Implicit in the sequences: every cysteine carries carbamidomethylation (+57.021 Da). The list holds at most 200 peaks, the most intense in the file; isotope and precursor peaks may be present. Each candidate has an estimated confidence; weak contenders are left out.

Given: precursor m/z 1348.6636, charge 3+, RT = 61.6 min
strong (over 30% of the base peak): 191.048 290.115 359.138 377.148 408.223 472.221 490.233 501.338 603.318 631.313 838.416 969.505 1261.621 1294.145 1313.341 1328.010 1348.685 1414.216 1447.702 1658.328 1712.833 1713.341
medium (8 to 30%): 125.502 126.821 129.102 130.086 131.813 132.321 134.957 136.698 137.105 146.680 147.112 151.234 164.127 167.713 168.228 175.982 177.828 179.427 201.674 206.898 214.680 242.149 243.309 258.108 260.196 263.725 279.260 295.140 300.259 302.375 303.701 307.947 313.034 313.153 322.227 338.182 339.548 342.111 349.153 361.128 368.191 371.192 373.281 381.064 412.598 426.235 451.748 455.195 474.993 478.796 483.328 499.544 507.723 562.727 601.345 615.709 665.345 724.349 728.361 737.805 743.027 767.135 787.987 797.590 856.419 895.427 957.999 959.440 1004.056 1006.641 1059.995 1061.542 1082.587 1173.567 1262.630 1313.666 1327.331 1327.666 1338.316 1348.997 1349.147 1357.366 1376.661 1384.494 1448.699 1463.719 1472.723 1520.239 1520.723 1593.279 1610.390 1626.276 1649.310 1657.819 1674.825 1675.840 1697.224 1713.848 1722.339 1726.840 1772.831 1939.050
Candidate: [+43.0058]-M[+15.9949]VSLLQEKNDLQLQVQAEQDNLADAEERCDQLIK
Confidence: 0.99
Other candidates: none close
Modifications: carbamylation on the N-terminus and oxidation on M1
Calculated monoisotopic mass: 4042.9576 Da
Mass error: +2.8 ppm
Backbone bonds with an ion: 17 of 33
Protein match: Myosin-7 (MYH7, P12883)
Protein's organism: Homo sapiens
Measured neutral mass: 4042.969 Da
Residues whose order the peaks leave open: Q6-D10, L11-E18, N21-L22, A25-E26, E27-D30
Labelled peaks: 191.048 is b1, 359.138 is b3-H2O, 472.221 is b4-H2O, 1261.621 is y10, 631.313 is y10 2+, 290.115 is b2, 377.148 is b3, 501.338 is y4, 1712.833 is y29-NH3 2+, 490.233 is b4, 1713.341 is y29-NH3 2+ isotope, 1447.702 is y12, 1414.216 is y24 2+, 1328.010 is prec-CH4SO 3+ 2nd isotope, 603.318 is b5, 1327.331 is prec-CH4SO 3+, 260.196 is y2, 1173.567 is y9-NH3, 242.149 is internal LQ, 1376.661 is y11, 1674.825 is y14, 1675.840 is y14 isotope, 1772.831 is y15-NH3, 373.281 is y3, 1520.239 is y26-NH3 2+, 1713.848 is y29-NH3 2+ 2nd isotope, 147.112 is y1, 895.427 is y15 2+, 1061.542 is y8, 483.328 is y4-H2O, 959.440 is y16 2+, 1327.666 is prec-CH4SO 3+ isotope, 1448.699 is y12 isotope, 1262.630 is y10 isotope, 349.153 is a3, 258.108 is internal QE, 1626.276 is b28-NH3 2+, 313.153 is b3-CH4SO, 130.086 is y1-NH3, 724.349 is y12 2+, 129.102 is y1-H2O, 426.235 is b4-CH4SO, 371.192 is internal LQE

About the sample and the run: The material is from Homo sapiens. Digestion of the proteins employed trypsin. Frag. method: HCD.